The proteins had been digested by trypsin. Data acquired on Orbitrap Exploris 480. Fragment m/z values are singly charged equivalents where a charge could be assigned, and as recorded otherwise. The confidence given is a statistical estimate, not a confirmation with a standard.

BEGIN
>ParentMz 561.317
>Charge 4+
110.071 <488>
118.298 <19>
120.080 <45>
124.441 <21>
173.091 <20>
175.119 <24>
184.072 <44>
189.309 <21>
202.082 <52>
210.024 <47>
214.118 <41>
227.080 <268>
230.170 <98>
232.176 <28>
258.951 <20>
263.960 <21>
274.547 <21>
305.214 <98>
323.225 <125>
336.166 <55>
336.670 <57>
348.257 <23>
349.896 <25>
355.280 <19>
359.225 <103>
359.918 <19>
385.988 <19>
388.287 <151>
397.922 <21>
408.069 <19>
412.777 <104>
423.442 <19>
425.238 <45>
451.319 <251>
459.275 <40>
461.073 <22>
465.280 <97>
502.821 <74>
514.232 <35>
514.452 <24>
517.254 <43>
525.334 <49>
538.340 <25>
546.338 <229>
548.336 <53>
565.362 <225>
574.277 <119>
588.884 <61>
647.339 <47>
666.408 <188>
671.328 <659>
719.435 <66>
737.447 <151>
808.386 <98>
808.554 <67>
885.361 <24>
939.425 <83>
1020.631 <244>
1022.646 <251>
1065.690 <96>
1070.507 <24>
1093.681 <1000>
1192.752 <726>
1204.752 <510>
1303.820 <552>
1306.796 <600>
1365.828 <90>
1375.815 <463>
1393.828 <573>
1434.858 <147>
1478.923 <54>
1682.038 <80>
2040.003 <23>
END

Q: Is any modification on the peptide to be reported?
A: Yes. Modification(s): a TMTpro tag on the N-terminus and a TMTpro tag on K2.

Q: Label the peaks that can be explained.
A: 175.119 [y1 +R], 517.254 [y4 +PMN], 574.277 [y5 +G], 671.328 [y6 +P], 336.166 [y6^2+], 808.386 [y7 +H], 939.425 [y8 +M], 808.554 [b2 +(tmtpro)-AK(tmtpro)], 1020.631 [b4 +PD], 546.338 [b5^2+ +A], 1204.752 [b6 +I], 1303.820 [b7 +V], 1434.858 [b8 +M], 348.257 [a1], 110.071 [H immonium], 305.214 [tag ion]

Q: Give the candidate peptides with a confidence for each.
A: (tmtpro)-AK(tmtpro)PDAIVMHPGPMNR
Match confidence: confident, 99%